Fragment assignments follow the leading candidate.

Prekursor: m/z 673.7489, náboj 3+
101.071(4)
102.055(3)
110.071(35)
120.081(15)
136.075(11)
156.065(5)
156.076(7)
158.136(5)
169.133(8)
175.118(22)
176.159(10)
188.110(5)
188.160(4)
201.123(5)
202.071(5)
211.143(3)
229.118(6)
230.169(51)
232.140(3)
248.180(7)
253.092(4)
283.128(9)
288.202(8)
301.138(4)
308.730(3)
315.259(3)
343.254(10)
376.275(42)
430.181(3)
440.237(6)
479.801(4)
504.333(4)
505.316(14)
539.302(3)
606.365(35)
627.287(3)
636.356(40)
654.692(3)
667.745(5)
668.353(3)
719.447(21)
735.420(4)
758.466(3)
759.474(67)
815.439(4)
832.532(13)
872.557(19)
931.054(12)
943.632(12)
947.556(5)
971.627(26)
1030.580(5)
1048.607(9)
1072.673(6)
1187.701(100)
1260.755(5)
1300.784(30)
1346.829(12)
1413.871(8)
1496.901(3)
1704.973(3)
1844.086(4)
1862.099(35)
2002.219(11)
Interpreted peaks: y1 at 376.275 | y2 at 505.316 | y3 at 606.365 | y4 at 719.447 | y5 at 832.532 | y6 at 947.556 | y7 at 1048.607 | y9 at 1260.755 | b3 at 759.474 | b4 at 872.557 | b5 at 971.627 | b6 at 1072.673 | b7 at 1187.701 | b8 at 1300.784 | b9 at 1413.871 | b10-H2O at 1496.901 | a5 at 943.632 | prec-H2O^3 at 667.745 | VT internal at 201.123 | DL internal at 229.118 | imm(E) at 102.055 | cleaved tag at 230.169
Possible sequences:
- (tmt)-GK(tmt)DLVTDLLTEK(tmt) (0.99)
Elemental formula: C82[13C]12H162N17[15N]3O27 | Calculated mass: 2018.2232 Da | Precursor mass error: +0.8 ppm | Matched intensity: 58% | Protein match: K Homology domain-containing protein (NEMVEDRAFT_v1g244532, A7SDL7) | Protein's organism: Nematostella vectensis | Observed mass: 2018.225 Da

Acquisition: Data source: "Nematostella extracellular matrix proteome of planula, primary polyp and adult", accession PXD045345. The material is from Nematostella vectensis. Recorded for this sample: material: decellularized mesoglea (extracellular matrix). Cleavage enzyme: trypsin. Data acquired on Q Exactive.